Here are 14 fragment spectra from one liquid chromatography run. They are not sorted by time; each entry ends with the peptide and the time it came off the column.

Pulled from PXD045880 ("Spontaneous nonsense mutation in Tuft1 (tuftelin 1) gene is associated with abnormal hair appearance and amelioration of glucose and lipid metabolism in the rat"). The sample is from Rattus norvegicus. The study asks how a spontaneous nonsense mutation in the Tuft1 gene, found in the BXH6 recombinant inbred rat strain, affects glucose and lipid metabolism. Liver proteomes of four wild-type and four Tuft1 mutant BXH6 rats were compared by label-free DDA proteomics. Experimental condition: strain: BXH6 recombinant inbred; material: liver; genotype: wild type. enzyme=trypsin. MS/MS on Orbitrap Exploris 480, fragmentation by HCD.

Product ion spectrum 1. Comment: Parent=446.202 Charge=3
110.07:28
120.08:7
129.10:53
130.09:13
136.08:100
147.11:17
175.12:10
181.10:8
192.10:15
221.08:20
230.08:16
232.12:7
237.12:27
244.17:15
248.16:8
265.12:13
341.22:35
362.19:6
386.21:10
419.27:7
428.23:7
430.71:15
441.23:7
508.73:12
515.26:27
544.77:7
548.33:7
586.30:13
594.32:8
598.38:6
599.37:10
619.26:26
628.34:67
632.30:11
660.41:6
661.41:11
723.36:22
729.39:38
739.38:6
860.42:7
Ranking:
1. VC(+45.99)VEHHTFYR, high
Peaks accounted for: 175.12 y1; 586.30 y4; 723.36 y5; 362.19 y5²⁺; 860.42 y6; 430.71 y6²⁺; 544.77 y8²⁺; 619.26 y9²⁺; 221.08 a2; 110.07 immonium H; 120.08 immonium F; 136.08 immonium Y
Eluted at 30.4 min

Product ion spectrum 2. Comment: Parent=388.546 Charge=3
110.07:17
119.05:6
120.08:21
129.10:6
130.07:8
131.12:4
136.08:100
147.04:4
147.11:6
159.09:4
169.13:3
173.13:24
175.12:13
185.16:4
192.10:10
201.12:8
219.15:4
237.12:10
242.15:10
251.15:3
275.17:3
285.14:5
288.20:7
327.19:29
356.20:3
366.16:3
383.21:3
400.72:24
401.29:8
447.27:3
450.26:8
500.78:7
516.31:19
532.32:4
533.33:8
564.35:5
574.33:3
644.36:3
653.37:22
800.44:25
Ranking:
1. YTVFHDLIR, high
Peaks accounted for: 175.12 y1; 288.20 y2; 401.29 y3; 516.31 y4; 653.37 y5; 327.19 y5²⁺; 800.44 y6; 400.72 y6²⁺; 450.26 y7²⁺; 500.78 y8²⁺; 237.12 a2; 173.13 internal TV-CO; 201.12 internal TV; 285.14 internal FH; 110.07 immonium H; 120.08 immonium F; 136.08 immonium Y
Eluted at 62.0 min

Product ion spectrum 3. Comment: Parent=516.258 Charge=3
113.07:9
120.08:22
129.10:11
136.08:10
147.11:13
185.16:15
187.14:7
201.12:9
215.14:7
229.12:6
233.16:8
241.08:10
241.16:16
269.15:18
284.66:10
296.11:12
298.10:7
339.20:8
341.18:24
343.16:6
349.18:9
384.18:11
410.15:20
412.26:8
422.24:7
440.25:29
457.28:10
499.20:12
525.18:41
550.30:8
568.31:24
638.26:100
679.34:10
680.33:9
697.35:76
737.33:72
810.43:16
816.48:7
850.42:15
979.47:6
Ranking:
1. TPAAVQELVLDNC(+45.99)K, high
Peaks accounted for: 147.11 y1; 296.11 y2; 410.15 y3; 525.18 y4; 638.26 y5; 737.33 y6; 850.42 y7; 341.18 b4; 440.25 b5; 568.31 b6; 697.35 b7; 810.43 b8; 129.10 y1-H2O; 422.24 b5-H2O; 550.30 b6-H2O; 679.34 b7-H2O; 412.26 a5; 201.12 internal LD-CO; 229.12 internal LD; 339.20 internal PAAV; 343.16 internal LDN
Eluted at 92.7 min

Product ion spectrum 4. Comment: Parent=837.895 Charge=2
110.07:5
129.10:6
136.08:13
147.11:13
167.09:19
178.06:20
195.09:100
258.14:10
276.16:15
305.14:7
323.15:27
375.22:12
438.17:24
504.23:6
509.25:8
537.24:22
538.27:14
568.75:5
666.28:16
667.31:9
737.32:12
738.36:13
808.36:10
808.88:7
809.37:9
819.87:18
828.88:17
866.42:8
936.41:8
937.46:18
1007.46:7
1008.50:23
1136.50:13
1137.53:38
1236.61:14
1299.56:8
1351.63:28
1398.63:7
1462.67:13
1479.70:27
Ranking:
1. GHQDVEAAQAEYVEK isolated at M+1, fairly high
Peaks accounted for: 147.11 y1; 276.16 y2; 375.22 y3; 738.36 y6; 866.42 y7; 937.46 y8; 1008.50 y9; 1137.53 y10; 1236.61 y11; 1351.63 y12; 1479.70 y13; 808.88 y14²⁺; 195.09 b2; 323.15 b3; 438.17 b4; 537.24 b5; 666.28 b6; 737.32 b7; 808.36 b8; 936.41 b9; 1007.46 b10; 504.23 b10²⁺; 1136.50 b11; 568.75 b11²⁺; 1299.56 b12; 1398.63 b13; 129.10 y1-H2O; 258.14 y2-H2O; 667.31 y12-H2O²⁺; 1462.67 y13-NH3; 305.14 b3-H2O; 167.09 a2; 509.25 a5; 828.88 precursor-NH3²⁺; 110.07 immonium H; 136.08 immonium Y
Eluted at 32.1 min

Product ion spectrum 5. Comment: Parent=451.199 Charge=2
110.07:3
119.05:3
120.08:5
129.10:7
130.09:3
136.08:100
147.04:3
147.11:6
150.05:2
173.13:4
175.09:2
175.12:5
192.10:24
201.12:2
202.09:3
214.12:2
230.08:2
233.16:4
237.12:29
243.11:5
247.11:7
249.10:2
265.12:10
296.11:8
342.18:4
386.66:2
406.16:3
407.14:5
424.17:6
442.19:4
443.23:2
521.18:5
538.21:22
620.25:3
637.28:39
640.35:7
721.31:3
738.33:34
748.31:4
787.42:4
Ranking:
1. YTVNQC(+45.99)K, high
Peaks accounted for: 147.11 y1; 296.11 y2; 424.17 y3; 538.21 y4; 637.28 y5; 738.33 y6; 265.12 b2; 129.10 y1-H2O; 130.09 y1-NH3; 406.16 y3-H2O; 407.14 y3-NH3; 521.18 y4-NH3; 721.31 y6-NH3; 247.11 b2-H2O; 237.12 a2; 442.19 precursor-H2O²⁺; 173.13 internal TV-CO; 201.12 internal TV; 214.12 internal VN; 243.11 internal NQ; 342.18 internal VNQ; 136.08 immonium Y
Eluted at 30.5 min

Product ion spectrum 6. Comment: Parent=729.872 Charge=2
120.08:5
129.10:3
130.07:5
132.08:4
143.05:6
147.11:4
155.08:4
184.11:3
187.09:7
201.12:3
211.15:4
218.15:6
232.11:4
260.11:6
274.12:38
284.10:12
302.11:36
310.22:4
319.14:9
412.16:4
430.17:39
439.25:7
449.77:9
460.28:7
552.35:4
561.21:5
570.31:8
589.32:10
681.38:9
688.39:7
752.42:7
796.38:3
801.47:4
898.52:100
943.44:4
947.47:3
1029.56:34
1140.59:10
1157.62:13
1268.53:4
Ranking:
1. DWQMPLVELEAK, high
Peaks accounted for: 147.11 y1; 218.15 y2; 460.28 y4; 589.32 y5; 688.39 y6; 801.47 y7; 898.52 y8; 449.77 y8²⁺; 1029.56 y9; 1157.62 y10; 302.11 b2; 430.17 b3; 561.21 b4; 129.10 y1-H2O; 201.12 y2-NH3; 1140.59 y10-NH3; 570.31 y10-H2O²⁺; 284.10 b2-H2O; 412.16 b3-H2O; 274.12 a2; 211.15 internal PL; 232.11 internal QM-CO; 260.11 internal QM; 439.25 internal PLVE; 681.38 internal PLVELE
Eluted at 109.0 min

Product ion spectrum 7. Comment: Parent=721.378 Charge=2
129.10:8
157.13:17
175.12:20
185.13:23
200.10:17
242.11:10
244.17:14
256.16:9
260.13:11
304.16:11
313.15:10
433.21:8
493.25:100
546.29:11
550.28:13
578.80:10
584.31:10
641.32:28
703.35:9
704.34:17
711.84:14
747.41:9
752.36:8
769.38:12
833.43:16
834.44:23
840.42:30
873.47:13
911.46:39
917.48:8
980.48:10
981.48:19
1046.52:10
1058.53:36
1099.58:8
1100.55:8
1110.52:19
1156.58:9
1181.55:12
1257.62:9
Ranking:
1. ALAQFAAQGPENPK, high
Peaks accounted for: 244.17 y2; 584.31 y5; 641.32 y6; 769.38 y7; 840.42 y8; 911.46 y9; 1058.53 y10; 1257.62 y12; 185.13 b2; 256.16 b3; 129.10 y1-H2O; 752.36 y7-NH3; 157.13 a2
Probably mixed in: TGTAEM(+15.99)SSILEER (2+, m/z 720.33): 175.12 y1; 260.13 b3; 304.16 y2; 433.21 y3; 546.29 y4; 833.43 y7; 980.48 y8
Eluted at 49.1 min

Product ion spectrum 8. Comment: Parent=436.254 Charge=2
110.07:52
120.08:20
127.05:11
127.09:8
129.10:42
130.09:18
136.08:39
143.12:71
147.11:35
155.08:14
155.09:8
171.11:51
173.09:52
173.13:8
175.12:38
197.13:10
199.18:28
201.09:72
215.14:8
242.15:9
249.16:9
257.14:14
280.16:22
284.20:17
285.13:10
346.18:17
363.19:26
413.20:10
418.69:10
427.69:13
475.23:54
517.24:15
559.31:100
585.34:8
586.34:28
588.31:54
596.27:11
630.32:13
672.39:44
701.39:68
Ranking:
1. AVLIEGNR, high
Peaks accounted for: 175.12 y1; 346.18 y3; 475.23 y4; 588.31 y5; 701.39 y6; 171.11 b2; 284.20 b3; 143.12 a2
Eluted at 32.5 min

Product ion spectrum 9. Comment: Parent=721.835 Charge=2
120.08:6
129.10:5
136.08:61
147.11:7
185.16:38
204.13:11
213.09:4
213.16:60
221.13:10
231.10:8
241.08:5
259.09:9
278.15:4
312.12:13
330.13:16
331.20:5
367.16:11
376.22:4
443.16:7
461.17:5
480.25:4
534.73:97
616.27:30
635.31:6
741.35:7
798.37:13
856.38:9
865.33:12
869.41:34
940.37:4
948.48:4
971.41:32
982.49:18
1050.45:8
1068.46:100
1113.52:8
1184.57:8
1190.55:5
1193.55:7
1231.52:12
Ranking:
1. EEAMIAYVEEMK, high
Peaks accounted for: 147.11 y1; 278.15 y2; 635.31 y5; 798.37 y6; 869.41 y7; 982.49 y8; 1113.52 y9; 1184.57 y10; 259.09 b2; 330.13 b3; 461.17 b4; 129.10 y1-H2O; 241.08 b2-H2O; 312.12 b3-H2O; 443.16 b4-H2O; 231.10 a2; 136.08 immonium Y
Eluted at 87.0 min

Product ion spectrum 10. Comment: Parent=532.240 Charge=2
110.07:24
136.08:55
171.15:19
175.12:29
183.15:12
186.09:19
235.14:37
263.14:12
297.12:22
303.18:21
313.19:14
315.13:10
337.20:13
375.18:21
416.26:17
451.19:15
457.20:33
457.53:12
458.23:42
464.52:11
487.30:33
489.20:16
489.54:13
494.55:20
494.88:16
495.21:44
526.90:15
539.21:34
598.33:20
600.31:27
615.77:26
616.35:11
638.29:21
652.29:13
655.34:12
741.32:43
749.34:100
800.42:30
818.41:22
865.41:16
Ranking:
1. EGQPIC(+45.99)SQR, high
Peaks accounted for: 175.12 y1; 303.18 y2; 539.21 y4; 652.29 y5; 749.34 y6; 375.18 y6²⁺; 315.13 b3; 297.12 b3-H2O
Eluted at 33.1 min

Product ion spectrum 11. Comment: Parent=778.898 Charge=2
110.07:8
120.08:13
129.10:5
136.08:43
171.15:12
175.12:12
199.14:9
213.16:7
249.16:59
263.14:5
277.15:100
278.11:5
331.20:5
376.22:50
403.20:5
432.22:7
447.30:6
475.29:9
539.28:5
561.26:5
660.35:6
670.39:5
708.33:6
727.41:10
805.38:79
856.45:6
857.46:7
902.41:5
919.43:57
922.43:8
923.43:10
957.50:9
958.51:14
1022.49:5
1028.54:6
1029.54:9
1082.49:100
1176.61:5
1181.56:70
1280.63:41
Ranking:
1. YLVVYNPFEQER, high
Peaks accounted for: 175.12 y1; 432.22 y3; 561.26 y4; 708.33 y5; 805.38 y6; 403.20 y6²⁺; 919.43 y7; 1082.49 y8; 1181.56 y9; 1280.63 y10; 277.15 b2; 376.22 b3; 475.29 b4; 249.16 a2; 447.30 a4; 171.15 internal VV-CO; 199.14 internal VV; 213.16 internal LV; 263.14 internal VY; 278.11 internal YN; 120.08 immonium F; 136.08 immonium Y
Eluted at 94.1 min

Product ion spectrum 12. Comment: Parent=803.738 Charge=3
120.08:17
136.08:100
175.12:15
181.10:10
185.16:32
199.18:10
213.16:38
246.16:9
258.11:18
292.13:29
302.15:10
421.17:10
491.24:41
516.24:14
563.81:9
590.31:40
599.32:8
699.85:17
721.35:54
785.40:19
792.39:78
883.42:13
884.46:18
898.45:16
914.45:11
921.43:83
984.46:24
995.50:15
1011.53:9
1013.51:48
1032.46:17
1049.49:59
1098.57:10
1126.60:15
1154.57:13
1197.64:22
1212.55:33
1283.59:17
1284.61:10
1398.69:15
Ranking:
1. LVVTQEDVELAYQEAMVNMAR, high
Peaks accounted for: 175.12 y1; 246.16 y2; 491.24 y4; 590.31 y5; 721.35 y6; 792.39 y7; 921.43 y8; 1049.49 y9; 1212.55 y10; 1283.59 y11; 213.16 b2; 785.40 b7; 884.46 b8; 1013.51 b9; 1126.60 b10; 1197.64 b11; 1032.46 y9-NH3; 516.24 y9-H2O²⁺; 995.50 b9-H2O; 185.16 a2; 258.11 internal QE; 292.13 internal YQ; 421.17 internal YQE; 136.08 immonium Y
Eluted at 118.9 min

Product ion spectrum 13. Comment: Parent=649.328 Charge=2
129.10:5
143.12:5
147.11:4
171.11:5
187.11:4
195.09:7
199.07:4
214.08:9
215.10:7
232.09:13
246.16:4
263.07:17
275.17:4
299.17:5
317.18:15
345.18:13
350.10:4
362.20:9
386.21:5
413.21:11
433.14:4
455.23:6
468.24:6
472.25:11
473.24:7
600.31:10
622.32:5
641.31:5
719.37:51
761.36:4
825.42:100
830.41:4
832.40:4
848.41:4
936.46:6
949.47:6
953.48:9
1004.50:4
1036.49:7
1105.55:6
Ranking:
1. SSGLQPQGAPEAR, high
Peaks accounted for: 246.16 y2; 472.25 y4; 600.31 y6; 825.42 y8; 413.21 y8²⁺; 953.48 y9; 232.09 b3; 345.18 b4; 473.24 b5; 936.46 y9-NH3; 468.24 y9-H2O²⁺; 214.08 b3-H2O; 455.23 b5-H2O; 317.18 a4; 143.12 internal GL-CO; 171.11 internal GL; 299.17 internal GLQ; 386.21 internal SGLQ
Probably mixed in: M(+15.99)DSTEPPYSQK (2+, m/z 649.78): 147.11 y1; 263.07 b2; 275.17 y2; 350.10 b3; 362.20 y3; 622.32 y5; 719.37 y6; 848.41 y7; 1036.49 y9
Eluted at 29.9 min

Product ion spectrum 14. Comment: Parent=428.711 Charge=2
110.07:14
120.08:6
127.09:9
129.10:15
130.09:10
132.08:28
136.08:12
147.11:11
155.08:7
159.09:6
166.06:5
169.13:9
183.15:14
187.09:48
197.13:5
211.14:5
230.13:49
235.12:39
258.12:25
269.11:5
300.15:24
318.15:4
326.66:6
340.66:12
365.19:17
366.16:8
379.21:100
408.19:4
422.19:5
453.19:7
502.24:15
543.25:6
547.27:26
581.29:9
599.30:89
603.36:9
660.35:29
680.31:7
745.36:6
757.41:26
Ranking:
1. AWPHMSK, fairly high
Peaks accounted for: 147.11 y1; 365.19 y3; 502.24 y4; 599.30 y5; 300.15 y5²⁺; 258.12 b2; 129.10 y1-H2O; 130.09 y1-NH3; 581.29 y5-H2O; 230.13 a2; 366.16 internal PHM; 453.19 internal PHMS; 110.07 immonium H; 159.09 immonium W
Eluted at 26.7 min